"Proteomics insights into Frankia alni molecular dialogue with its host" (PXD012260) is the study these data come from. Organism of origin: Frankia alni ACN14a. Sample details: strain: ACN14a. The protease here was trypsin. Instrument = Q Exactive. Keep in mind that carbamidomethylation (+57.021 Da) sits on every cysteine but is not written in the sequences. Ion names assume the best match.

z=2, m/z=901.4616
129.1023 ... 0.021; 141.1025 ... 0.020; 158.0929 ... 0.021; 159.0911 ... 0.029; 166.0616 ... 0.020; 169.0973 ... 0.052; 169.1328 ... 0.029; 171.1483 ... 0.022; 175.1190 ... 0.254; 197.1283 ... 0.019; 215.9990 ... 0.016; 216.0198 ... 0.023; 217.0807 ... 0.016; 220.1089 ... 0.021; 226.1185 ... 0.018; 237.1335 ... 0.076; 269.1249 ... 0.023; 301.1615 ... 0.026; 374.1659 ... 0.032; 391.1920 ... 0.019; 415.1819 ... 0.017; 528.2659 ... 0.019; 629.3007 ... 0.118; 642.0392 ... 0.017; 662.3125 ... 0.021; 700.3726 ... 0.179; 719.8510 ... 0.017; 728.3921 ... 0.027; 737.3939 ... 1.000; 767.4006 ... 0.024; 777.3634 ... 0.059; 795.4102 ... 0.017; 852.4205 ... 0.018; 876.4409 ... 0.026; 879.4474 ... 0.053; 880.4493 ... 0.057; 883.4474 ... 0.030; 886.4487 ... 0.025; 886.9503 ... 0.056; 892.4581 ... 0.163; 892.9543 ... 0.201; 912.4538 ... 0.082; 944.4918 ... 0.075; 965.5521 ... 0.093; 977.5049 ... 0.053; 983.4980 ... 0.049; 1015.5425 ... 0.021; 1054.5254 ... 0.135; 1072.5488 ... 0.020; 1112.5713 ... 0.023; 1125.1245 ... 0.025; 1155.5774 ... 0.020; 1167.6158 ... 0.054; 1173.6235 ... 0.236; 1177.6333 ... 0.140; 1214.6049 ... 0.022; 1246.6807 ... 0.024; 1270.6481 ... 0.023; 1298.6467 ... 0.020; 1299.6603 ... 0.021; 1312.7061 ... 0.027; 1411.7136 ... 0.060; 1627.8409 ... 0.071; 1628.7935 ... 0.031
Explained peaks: y1-NH3 158.0929 | imm(W) 159.0911 | int. PV-CO 169.1328 | y1 175.1190 | int. PV 197.1283 | int. SE 217.0807 | int. GSR 301.1615 | y3-NH3 374.1659 | y3 391.1920 | b7 629.3007 | y12-NH3 2+ 700.3726 | y13-H2O 2+ 728.3921 | y13 2+ 737.3939 | precursor-H2O 2+ 892.4581 | precursor-NH3 2+ 892.9543 | y8 977.5049 | b12 1112.5713 | y10 1173.6235 | a13 1270.6481 | b13 1298.6467 | b13 M+1 1299.6603 | y11-NH3 1312.7061
Peptide: AAADGSRPVTVSWISER - 99%
Precursor mass error: -1.8 ppm; Share of listed intensity explained: 60%; Backbone bonds with an ion: 7 of 16; Protein match: Iron-dependent repressor (dtxR, Q0RS91); Location: 157-173; Protein's organism: Frankia alni; Order taken from the database: A1-D4, G5-R7, P8-V9, T10-S12, S15-E16